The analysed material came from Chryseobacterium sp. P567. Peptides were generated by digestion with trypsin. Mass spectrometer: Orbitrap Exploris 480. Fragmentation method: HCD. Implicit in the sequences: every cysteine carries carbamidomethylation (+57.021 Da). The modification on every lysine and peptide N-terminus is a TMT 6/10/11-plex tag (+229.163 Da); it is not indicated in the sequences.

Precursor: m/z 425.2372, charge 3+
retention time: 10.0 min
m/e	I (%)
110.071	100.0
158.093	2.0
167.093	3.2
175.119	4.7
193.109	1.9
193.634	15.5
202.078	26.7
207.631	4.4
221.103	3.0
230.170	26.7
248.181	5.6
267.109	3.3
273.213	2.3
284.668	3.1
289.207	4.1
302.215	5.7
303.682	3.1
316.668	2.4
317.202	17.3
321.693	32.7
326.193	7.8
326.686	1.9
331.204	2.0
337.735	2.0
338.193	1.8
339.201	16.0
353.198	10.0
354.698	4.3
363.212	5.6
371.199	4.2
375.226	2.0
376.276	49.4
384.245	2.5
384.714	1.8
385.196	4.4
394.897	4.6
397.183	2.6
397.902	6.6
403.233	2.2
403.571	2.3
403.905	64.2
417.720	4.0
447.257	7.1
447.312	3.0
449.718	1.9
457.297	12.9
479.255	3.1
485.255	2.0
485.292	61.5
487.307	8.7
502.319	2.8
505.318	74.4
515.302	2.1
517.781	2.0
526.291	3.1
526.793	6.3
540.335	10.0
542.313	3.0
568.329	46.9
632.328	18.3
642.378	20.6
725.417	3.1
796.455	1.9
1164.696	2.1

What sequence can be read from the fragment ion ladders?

Precursor record: m/z 425.2372 | charge 3+ | neutral mass 1272.690 Da.

Start at 19.018 (water plus a proton) and follow the y series from the C-terminus:
y1 376.276: +357.258 = K(+229.16)
y2 505.318: +129.042 = E
y3 642.378: +137.060 = H
Mass difference, last y ion to MH+: 631.32 = an open gap

b ladder as read from the N-terminus, with a proton (1.007) as the base:
b1 317.202: +316.195 = S with the terminal +229.16
b3 485.292: +168.090 = a gap consistent with A + P
b4 632.328: +147.036 = M(+15.99)
Gap between the last b ion and the whole peptide (MH+, less water): 623.36 = an open gap

These steps get as far as S[gap 168.090]M(ox)HEK, leaving the gaps open.

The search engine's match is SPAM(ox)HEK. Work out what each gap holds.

PA accounts for the 168.090 gap (calc. 168.090).
Calculated mass 1272.690 Da; observed 1272.690 Da.

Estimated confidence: 0.98
Explained peaks:
- immonium H, 110.071
- intact tag, 230.170
- int(HE), 267.109
- a1, 289.207
- b1, 317.202
- y3^2, 321.693
- y1, 376.276
- b5^2, 385.196
- p-CH4SO^3, 403.905
- y6-CH4SO^2, 447.257
- b6^2, 449.718
- a3, 457.297
- y6^2, 479.255
- b3, 485.292
- y2-H2O, 487.307
- y2, 505.318
- b4-CH4SO, 568.329
- b4, 632.328
- y3, 642.378
- y4-CH4SO, 725.417
- y5-CH4SO, 796.455